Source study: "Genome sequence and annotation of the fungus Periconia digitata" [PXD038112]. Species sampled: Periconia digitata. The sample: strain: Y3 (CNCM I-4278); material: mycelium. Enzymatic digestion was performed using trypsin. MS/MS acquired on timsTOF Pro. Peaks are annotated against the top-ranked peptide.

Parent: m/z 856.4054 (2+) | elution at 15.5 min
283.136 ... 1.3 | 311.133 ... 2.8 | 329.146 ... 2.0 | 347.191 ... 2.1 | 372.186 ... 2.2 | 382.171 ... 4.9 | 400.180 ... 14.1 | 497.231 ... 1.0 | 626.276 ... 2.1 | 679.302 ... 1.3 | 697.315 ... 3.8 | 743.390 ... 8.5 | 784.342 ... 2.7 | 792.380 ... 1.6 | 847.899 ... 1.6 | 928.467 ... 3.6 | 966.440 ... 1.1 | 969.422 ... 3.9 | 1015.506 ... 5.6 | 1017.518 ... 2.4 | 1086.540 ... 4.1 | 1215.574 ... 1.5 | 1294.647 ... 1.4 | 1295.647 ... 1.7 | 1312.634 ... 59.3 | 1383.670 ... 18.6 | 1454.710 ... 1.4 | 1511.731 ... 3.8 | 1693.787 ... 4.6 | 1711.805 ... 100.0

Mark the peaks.
m/z 347.191: y3
m/z 743.390: y7
m/z 928.467: y9
m/z 1015.506: y10
m/z 1086.540: y11
m/z 1215.574: y12
m/z 1312.634: y13
m/z 1383.670: y14
m/z 1454.710: y15
m/z 1511.731: y16
m/z 329.146: b4
m/z 400.180: b5
m/z 497.231: b6
m/z 626.276: b7
m/z 697.315: b8
m/z 784.342: b9
m/z 969.422: b11
m/z 311.133: b4-H2O
m/z 382.171: b5-H2O
m/z 679.302: b8-H2O
m/z 372.186: a5
m/z 847.899: parent-NH3 2+
m/z 1711.805: parent

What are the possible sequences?
EAGAAPEASANPEAVAEK, high

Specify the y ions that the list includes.
y3, y7, y9, y10, y11, y12, y13, y14, y15 and y16.

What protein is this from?
AMP-activated protein kinase glycogen-binding domain-containing protein (PDIGIT_LOCUS15635, A0A9W4USU9), residues 457 to 474.

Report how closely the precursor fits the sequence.
The error is -5.7 ppm, given a calculated m/z of 856.4103.